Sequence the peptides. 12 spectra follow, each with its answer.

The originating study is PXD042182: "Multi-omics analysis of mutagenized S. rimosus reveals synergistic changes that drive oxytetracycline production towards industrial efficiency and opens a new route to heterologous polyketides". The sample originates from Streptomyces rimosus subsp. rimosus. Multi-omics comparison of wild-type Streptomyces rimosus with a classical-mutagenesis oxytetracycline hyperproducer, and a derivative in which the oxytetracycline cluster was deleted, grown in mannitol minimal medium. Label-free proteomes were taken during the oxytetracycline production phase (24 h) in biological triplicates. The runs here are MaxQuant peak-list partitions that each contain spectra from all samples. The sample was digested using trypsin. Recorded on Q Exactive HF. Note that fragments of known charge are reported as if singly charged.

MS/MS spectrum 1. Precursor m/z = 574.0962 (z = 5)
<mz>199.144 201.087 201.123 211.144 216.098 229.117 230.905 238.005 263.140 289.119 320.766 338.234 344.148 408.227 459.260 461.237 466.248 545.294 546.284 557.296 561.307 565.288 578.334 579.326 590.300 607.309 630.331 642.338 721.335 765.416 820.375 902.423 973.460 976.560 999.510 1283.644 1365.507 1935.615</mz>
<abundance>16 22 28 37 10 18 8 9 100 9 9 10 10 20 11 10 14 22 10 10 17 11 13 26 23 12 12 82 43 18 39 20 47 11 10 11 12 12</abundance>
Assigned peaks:
y4 408.23
y6 +PH 642.34
y8 +EM 902.42
y9 +A 973.46
b5 561.31
b6 +C[Carbamidomethyl] 721.34
Hits:
1) KLDFGC[Carbamidomethyl]VWINTHIPLVAEMPHGGFK (confidence 90%)
Molecular formula: C133H200N34O33S2
Share of listed intensity explained: 29%
Cleavages seen: 6 of 24
Protein's organism: Streptomyces rimosus

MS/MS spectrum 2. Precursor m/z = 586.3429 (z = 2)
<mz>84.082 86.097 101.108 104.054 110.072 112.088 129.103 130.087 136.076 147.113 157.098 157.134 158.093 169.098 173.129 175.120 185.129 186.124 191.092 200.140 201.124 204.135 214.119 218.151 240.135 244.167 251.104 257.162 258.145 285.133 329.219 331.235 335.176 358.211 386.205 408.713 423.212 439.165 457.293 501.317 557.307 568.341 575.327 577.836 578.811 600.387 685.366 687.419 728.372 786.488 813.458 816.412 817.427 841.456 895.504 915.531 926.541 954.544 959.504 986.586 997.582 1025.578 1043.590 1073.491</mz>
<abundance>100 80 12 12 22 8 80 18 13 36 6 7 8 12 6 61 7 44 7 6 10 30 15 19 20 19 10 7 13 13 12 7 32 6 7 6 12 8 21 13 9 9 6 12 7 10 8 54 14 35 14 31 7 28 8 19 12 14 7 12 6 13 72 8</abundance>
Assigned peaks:
y1 +R 175.12
y5 501.32
y6 +V 600.39
y7 +S 687.42
y8 +V 786.49
y9 +E 915.53
y11 +GA 1043.59
b2 +KG 186.12
b3 +A 257.16
b4 +E 386.21
b9 813.46
b10 +L 926.54
b11 +A 997.58
y1-NH3 158.09
y11-H2O 1025.58
b2-NH3 169.10
b3-NH3 240.14
a1 101.11
a4 358.21
parent-NH3++ 577.84
internal-AL-CO 157.13
internal-AL 185.13
internal-SVA 258.15
imm K-NH3 84.08
imm L/I 86.10
imm R-NH3 112.09
Hits:
1) KGAEVSVAALAR (confidence 99%)
Molecular formula: C50H90N16O16
Share of listed intensity explained: 53%
Cleavages seen: 10 of 11
Protein's organism: Streptomyces rimosus

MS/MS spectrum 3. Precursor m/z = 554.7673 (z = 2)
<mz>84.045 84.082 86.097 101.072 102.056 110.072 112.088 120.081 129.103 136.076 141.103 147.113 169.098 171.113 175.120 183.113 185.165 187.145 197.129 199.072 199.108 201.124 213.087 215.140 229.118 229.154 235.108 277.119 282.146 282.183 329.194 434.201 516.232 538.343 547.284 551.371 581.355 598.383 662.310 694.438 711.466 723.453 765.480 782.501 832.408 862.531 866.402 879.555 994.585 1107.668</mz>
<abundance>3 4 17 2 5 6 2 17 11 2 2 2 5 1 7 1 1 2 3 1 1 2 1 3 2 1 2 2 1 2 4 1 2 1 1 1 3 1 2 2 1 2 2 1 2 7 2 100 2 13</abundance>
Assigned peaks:
y1 +R 175.12
y4 +SGD 434.20
y5 +L 547.28
y6 +D 662.31
y8 +GF 866.40
b3-H2O 282.15
a1 102.06
a2 215.14
imm E-H2O 84.05
imm L/I 86.10
imm R-NH3 112.09
imm F 120.08
Hits:
1) ELGFDLSGDR (confidence 99%)
Molecular formula: C47H73N13O18
Share of listed intensity explained: 24%
Cleavages seen: 5 of 9
Protein's organism: Streptomyces rimosus

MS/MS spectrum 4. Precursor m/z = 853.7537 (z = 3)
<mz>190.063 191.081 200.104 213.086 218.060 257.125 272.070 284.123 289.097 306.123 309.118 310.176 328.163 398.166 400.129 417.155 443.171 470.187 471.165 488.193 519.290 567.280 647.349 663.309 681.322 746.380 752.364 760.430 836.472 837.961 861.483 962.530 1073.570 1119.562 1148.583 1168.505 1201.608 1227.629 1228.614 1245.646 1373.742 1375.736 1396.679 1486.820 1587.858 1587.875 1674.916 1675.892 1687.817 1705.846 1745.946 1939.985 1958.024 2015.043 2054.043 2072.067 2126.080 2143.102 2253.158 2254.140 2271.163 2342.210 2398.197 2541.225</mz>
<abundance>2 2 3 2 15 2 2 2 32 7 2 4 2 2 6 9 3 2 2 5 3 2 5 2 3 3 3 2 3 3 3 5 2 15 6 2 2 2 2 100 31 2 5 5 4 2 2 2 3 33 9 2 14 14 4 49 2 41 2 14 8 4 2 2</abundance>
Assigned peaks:
y5 519.29
y6 +Q 647.35
y7 +I 760.43
y8 +T 861.48
y9 +T 962.53
y11 +GE 1148.58
y12 +P 1245.65
y13 +K 1373.74
y14 +I 1486.82
y15 +T 1587.88
y16 +S 1674.92
y16++ 837.96
y17 +A 1745.95
y19 +PD 1958.02
y20 +G 2015.04
y21 +G 2072.07
y22 +A 2143.10
y23 +Q 2271.16
y24 +A 2342.21
b2 +C[Carbamidomethyl]G 218.06
b3 +A 289.10
b4 +Q 417.16
b5 +A 488.19
y10-H2O 1073.57
y12-H2O 1227.63
y12-NH3 1228.61
y21-H2O 2054.04
y22-NH3 2126.08
y23-H2O 2253.16
y23-NH3 2254.14
b4-NH3 400.13
b5-H2O 470.19
b5-NH3 471.17
b13-H2O 1168.51
a2 190.06
internal-AQ 200.10
internal-PD 213.09
internal-GAQ 257.13
internal-PDA 284.12
internal-GAQA 328.16
Hits:
1) C[Carbamidomethyl]GAQAGGPDASTIKPGETTIQGSVTR (confidence 99%)
Molecular formula: C104H175N33O40S
Share of listed intensity explained: 80%
Cleavages seen: 18 of 25
Protein's organism: Streptomyces rimosus

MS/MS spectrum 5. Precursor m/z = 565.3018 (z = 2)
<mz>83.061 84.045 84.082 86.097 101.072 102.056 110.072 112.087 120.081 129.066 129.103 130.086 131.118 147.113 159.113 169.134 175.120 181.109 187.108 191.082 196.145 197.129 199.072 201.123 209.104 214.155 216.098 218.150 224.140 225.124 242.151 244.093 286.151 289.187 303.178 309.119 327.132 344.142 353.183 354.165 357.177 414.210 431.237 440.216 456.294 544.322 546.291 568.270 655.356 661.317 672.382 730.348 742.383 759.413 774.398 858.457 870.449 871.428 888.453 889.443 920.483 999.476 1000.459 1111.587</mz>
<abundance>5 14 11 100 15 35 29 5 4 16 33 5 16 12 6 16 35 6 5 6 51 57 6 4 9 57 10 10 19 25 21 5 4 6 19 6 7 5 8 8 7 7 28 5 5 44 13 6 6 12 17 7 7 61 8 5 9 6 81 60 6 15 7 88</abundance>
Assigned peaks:
y1 +R 175.12
y2 +Q 303.18
y3 +Q 431.24
y4 +L 544.32
y5 +Q 672.38
y6 +S 759.41
y7 +E 888.45
b2 +QI 242.15
y2-NH3 286.15
y3-NH3 414.21
y5-NH3 655.36
y6-NH3 742.38
y7-H2O 870.45
y7-NH3 871.43
b2-H2O 224.14
b2-NH3 225.12
b3-H2O 353.18
b3-NH3 354.17
b4-H2O 440.22
b5-H2O 568.27
a1 101.07
a2 214.16
internal-SQ 216.10
imm E-H2O 84.05
imm L/I 86.10
imm E 102.06
imm R-NH3 112.09
Hits:
1) QIESQLQQR (confidence 99%)
Molecular formula: C46H80N16O17
Share of listed intensity explained: 53%
Cleavages seen: 7 of 8
Protein's organism: Streptomyces rimosus

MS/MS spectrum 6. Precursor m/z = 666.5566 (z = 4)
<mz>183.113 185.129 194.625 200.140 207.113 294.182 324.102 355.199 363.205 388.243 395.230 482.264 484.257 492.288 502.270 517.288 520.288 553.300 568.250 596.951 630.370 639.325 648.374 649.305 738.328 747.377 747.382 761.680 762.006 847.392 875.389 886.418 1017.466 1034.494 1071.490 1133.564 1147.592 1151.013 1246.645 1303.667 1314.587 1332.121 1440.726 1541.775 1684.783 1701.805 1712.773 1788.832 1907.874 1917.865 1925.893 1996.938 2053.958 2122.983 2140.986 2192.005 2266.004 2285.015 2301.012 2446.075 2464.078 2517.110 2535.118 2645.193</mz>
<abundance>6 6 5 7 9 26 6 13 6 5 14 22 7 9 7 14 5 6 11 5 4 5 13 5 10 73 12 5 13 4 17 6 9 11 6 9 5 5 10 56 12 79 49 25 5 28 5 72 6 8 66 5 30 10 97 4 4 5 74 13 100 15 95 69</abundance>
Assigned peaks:
y3 +GRR 388.24
y3++ 194.63
y4 +E 517.29
y6 +TE 747.38
y9 +TAD 1034.49
y10 +V 1133.56
y11 +L 1246.65
y12 +G 1303.67
y13 +H 1440.73
y14 +T 1541.78
y15 +C[Carbamidomethyl] 1701.81
y16 +S 1788.83
y16+++ 596.95
y17 +H 1925.89
y18 +A 1996.94
y19 +G 2053.96
y20 +S 2140.99
y21 +C[Carbamidomethyl] 2301.01
y21++ 1151.01
y22 +Y 2464.08
y23 +A 2535.12
b2 +KA 200.14
b3 +Y 363.21
b7 738.33
b8 +H 875.39
y9-NH3 1017.47
y15-NH3 1684.78
y16-NH3++ 886.42
y17-H2O 1907.87
y20-H2O 2122.98
y22-H2O 2446.08
y23-H2O 2517.11
b2-NH3 183.11
b16-H2O 1712.77
a8 847.39
parent++ 1332.12
internal-YC[Carbamidomethyl] 324.10
Hits:
1) KAYC[Carbamidomethyl]SGAHSC[Carbamidomethyl]THGLVTADTEEGRR (confidence 99%)
Molecular formula: C107H171N37O39S2
Share of listed intensity explained: 77%
Cleavages seen: 18 of 23
Protein's organism: Streptomyces rimosus

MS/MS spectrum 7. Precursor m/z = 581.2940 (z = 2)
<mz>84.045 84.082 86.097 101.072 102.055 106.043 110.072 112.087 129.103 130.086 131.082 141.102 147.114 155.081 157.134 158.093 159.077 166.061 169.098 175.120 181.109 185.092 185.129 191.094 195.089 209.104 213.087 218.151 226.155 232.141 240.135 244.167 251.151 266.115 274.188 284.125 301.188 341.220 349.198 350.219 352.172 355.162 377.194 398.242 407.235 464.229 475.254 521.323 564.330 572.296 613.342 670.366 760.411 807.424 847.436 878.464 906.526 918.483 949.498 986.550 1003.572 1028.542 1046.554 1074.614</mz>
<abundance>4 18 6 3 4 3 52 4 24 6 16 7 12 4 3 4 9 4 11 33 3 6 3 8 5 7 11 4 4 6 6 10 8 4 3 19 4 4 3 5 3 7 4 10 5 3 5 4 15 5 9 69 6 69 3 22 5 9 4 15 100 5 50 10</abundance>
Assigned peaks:
y1 +R 175.12
y2 +V 274.19
y7 613.34
y8 +G 670.37
y9 +H 807.42
y10 +A 878.46
y11 +A 949.50
y11++ 475.25
y12 +P 1046.55
b2 +DP 213.09
b3 +A 284.13
b4 +A 355.16
y1-NH3 158.09
b3-H2O 266.12
a2 185.09
internal-PA-CO 141.10
internal-GP 155.08
internal-PA 169.10
internal-AH-CO 181.11
internal-HG 195.09
internal-AH 209.10
internal-PAA 240.14
internal-PAAH 377.19
imm H 110.07
imm R-NH3 112.09
Hits:
1) DPAAHGGGPAGVR (confidence 99%)
Molecular formula: C48H76N18O16
Share of listed intensity explained: 53%
Cleavages seen: 8 of 12
Protein's organism: Streptomyces rimosus

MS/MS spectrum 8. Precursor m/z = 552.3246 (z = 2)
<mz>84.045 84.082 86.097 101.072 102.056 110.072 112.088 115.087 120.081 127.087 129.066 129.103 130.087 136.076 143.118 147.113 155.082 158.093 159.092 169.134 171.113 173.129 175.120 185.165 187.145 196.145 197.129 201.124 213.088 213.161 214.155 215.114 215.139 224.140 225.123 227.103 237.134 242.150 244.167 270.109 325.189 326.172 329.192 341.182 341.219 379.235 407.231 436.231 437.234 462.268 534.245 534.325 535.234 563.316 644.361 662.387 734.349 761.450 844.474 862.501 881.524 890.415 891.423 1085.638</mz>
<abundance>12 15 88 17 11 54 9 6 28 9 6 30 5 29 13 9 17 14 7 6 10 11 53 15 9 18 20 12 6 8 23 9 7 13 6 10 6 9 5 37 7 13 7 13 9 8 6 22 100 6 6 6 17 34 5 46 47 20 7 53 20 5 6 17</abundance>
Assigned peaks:
y1 +R 175.12
y4 +SSL 462.27
y5 +T 563.32
y6 +V 662.39
y7 +V 761.45
y8 +T 862.50
b2 +QL 242.15
y1-NH3 158.09
b2-H2O 224.14
b2-NH3 225.12
b3-H2O 325.19
b3-NH3 326.17
a1 101.07
a2 214.16
imm Q-NH3 84.05
imm L/I 86.10
imm R-NH3 112.09
Hits:
1) QLTVVTSSLR (confidence 99%)
Molecular formula: C47H86N14O16
Share of listed intensity explained: 37%
Cleavages seen: 6 of 9
Protein's organism: Streptomyces rimosus

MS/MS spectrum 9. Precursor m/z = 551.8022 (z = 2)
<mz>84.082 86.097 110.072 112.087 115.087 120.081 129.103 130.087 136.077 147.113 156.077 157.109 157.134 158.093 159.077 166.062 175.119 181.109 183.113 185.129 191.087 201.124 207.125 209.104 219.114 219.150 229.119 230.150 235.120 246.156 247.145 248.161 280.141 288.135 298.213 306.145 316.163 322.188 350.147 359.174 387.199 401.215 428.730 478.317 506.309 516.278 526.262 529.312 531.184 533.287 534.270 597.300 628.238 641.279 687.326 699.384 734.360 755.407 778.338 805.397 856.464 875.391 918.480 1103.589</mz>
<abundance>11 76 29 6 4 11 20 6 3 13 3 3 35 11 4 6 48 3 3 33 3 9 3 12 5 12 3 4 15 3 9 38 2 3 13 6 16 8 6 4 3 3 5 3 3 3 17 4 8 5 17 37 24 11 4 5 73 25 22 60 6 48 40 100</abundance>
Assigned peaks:
y1 +R 175.12
y4 +STY 526.26
y5 +A 597.30
y6 +H 734.36
y7 +A 805.40
y8 +I 918.48
b2 +AI 185.13
b3 +I 298.21
b5 +AH 506.31
y1-H2O 157.11
y1-NH3 158.09
y6-NH3++ 359.17
a2 157.13
a5 478.32
internal-AS 159.08
internal-AH-CO 181.11
internal-AH 209.10
internal-AHA 280.14
internal-IAH 322.19
imm L/I 86.10
imm H 110.07
imm R-NH3 112.09
imm Y 136.08
Hits:
1) AIIAHASTYR (confidence 99%)
Molecular formula: C49H79N15O14
Share of listed intensity explained: 51%
Cleavages seen: 6 of 9
Protein's organism: Streptomyces rimosus

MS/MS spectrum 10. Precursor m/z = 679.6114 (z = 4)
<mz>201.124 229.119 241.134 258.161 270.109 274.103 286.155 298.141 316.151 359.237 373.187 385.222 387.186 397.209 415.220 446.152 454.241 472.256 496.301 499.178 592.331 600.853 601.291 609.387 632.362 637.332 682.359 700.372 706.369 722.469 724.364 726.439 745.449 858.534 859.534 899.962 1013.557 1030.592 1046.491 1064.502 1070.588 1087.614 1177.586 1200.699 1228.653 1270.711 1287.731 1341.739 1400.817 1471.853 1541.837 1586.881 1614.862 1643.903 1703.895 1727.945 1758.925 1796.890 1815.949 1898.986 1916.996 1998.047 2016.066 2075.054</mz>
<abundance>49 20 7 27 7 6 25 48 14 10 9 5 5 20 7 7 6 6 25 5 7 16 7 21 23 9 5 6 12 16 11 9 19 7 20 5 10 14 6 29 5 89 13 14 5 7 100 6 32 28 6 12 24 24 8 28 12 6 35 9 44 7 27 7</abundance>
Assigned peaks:
y3 +ALR 359.24
y4 +H 496.30
y5 +I 609.39
y6 +L 722.47
y7 +H 859.53
y9 +GN 1030.59
y10 +G 1087.61
y11 +I 1200.70
y11++ 600.85
y12 +S 1287.73
y13 +L 1400.82
y14 +A 1471.85
y15 +D 1586.88
y16 +G 1643.90
y17 +D 1758.93
y18 +G 1815.95
y19 +T 1917.00
y20 +V 2016.07
b2 +DL 229.12
b3 +S 316.15
b4 +V 415.22
b6 +WV 700.37
y9-NH3 1013.56
y10-NH3 1070.59
y12-NH3 1270.71
y18-NH3++ 899.96
y19-H2O 1898.99
y20-H2O 1998.05
b3-H2O 298.14
b4-H2O 397.21
b6-H2O 682.36
a2 201.12
internal-VW-CO 258.16
internal-TGD 274.10
internal-VW 286.16
internal-SVW 373.19
internal-VWV 385.22
internal-DALS 387.19
internal-SVWV 472.26
Hits:
1) DLSVWVVTGDGDALSIGGNHLIHALR (confidence 99%)
Molecular formula: C120H191N35O37
Share of listed intensity explained: 75%
Cleavages seen: 20 of 25
Protein's organism: Streptomyces rimosus

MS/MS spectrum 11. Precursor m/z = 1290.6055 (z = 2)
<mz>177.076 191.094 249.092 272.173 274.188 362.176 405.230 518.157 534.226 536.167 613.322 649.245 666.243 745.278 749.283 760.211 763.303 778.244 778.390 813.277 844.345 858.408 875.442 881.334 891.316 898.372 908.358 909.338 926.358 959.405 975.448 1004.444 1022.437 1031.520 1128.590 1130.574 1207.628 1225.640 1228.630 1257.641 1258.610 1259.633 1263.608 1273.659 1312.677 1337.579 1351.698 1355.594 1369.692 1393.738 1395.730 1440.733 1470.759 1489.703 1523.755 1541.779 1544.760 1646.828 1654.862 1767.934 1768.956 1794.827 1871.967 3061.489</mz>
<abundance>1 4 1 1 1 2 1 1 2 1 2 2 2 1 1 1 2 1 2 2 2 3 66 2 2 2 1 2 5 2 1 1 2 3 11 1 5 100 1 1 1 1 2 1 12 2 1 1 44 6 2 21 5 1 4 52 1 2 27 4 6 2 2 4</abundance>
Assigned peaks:
y2 +VR 274.19
y3 +M 405.23
y7 778.39
y8 +P 875.44
y11 +PGV 1128.59
y12 +P 1225.64
y12++ 613.32
y13 +S 1312.68
y14 +G 1369.69
y15 +A 1440.73
y16 +T 1541.78
y17 +I 1654.86
y18 +I 1767.93
b6 666.24
b7 +M[Oxidation] 813.28
b8 +I 926.36
b13 1355.59
y8-NH3 858.41
y12-H2O 1207.63
y14-H2O 1351.70
y16-H2O 1523.76
b8-H2O 908.36
b8-NH3 909.34
b9-CH4SO 975.45
b13-H2O 1337.58
parent-CH4SO++ 1258.61
internal-TM[Oxidation] 249.09
internal-TM[Oxidation]I 362.18
Hits:
1) YNDGDTM[Oxidation]IITAGSPPGVPGTTNMVR (confidence 99%)
Molecular formula: C108H174N30O39S2
Share of listed intensity explained: 83%
Cleavages seen: 13 of 24
Protein's organism: Streptomyces rimosus

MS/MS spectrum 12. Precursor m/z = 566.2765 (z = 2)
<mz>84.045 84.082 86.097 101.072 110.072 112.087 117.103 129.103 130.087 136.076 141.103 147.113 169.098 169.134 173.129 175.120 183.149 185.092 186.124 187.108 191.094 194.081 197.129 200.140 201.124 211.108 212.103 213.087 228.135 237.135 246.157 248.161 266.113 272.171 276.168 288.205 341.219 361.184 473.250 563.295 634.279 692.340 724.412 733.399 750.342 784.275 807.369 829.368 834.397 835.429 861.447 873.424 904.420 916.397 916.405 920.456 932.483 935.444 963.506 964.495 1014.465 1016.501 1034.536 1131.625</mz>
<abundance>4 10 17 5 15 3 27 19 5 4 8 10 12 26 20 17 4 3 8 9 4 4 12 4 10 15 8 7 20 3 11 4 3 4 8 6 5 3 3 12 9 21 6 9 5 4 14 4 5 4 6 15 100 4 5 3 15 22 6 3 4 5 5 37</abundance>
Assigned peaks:
y1 +R 175.12
y5 563.30
y6 +E 692.34
y7 +D 807.37
y8 +P 904.42
b2 +VQ 228.14
y9-H2O 1014.47
b2-NH3 211.11
a2 200.14
imm E-H2O 84.05
imm Q 101.07
imm R-NH3 112.09
Hits:
1) VQPDEGVTMR (confidence 99%)
Molecular formula: C46H78N14O17S
Share of listed intensity explained: 32%
Cleavages seen: 5 of 9
Protein's organism: Streptomyces rimosus